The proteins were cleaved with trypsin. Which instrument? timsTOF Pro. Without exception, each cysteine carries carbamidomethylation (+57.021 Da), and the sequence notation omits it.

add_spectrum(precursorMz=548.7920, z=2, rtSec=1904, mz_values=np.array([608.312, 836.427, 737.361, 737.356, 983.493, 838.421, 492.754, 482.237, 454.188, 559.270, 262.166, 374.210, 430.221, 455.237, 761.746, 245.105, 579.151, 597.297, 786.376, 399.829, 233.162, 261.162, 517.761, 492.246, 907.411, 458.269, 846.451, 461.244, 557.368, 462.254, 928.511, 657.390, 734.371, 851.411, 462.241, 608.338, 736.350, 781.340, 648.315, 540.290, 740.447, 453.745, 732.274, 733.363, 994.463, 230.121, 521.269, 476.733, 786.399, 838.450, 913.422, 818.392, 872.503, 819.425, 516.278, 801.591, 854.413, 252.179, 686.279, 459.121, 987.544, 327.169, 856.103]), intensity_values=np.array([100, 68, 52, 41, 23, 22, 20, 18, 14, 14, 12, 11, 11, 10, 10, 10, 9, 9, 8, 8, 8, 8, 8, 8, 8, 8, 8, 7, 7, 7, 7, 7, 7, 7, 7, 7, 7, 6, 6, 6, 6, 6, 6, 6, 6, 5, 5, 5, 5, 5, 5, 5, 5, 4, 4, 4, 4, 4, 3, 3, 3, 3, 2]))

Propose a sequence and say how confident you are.
IFVEFSQAR
P(correct): 99%

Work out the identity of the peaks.
a2 (233.162) | b2 (261.162) | y3 (374.210) | y4 (461.244) | y8^2 (492.246) | p-17^2 (540.290) | y5 (608.312) | y6 (737.356) | y7 (836.427) | y8 (983.493)